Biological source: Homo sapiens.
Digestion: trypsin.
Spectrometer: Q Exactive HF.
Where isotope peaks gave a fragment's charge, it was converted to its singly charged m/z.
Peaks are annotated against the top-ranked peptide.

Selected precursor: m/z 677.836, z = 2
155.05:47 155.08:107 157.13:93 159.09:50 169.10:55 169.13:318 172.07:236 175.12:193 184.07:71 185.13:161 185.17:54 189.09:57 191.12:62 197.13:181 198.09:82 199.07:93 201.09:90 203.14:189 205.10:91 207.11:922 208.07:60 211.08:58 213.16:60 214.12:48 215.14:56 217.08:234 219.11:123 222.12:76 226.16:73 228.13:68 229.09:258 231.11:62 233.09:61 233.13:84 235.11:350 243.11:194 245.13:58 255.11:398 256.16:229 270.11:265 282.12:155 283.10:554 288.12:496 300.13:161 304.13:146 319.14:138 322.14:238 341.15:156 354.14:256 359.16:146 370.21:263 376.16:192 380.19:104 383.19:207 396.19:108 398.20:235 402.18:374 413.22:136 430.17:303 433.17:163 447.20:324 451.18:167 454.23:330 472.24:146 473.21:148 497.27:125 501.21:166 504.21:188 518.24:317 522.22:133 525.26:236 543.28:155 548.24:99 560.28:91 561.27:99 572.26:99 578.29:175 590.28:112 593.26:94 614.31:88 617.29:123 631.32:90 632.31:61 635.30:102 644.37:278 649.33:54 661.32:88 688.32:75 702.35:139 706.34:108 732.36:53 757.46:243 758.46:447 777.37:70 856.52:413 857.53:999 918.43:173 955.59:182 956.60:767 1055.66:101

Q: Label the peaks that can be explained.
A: y(2)-H2O+ = 185.13, y(2)+ = 203.14, a(2)+ = 207.11, b(2)+ = 235.11, b(3)-H2O+ = 304.13, b(3)+ = 322.14, b(4)-H2O+ = 433.17, b(4)+ = 451.18, b(5)-H2O+ = 504.21, b(5)+ = 522.22, y(6)-NH3+ = 561.27, y(6)+ = 578.29, b(6)-H2O+ = 617.29, y(7)-NH3+ = 632.31, b(6)+ = 635.30, y(7)+ = 649.33, b(7)-H2O+ = 688.32, b(7)+ = 706.34, b(8)+ = 777.37

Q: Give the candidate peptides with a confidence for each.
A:
  AYSEALAAFGNGAL: 99%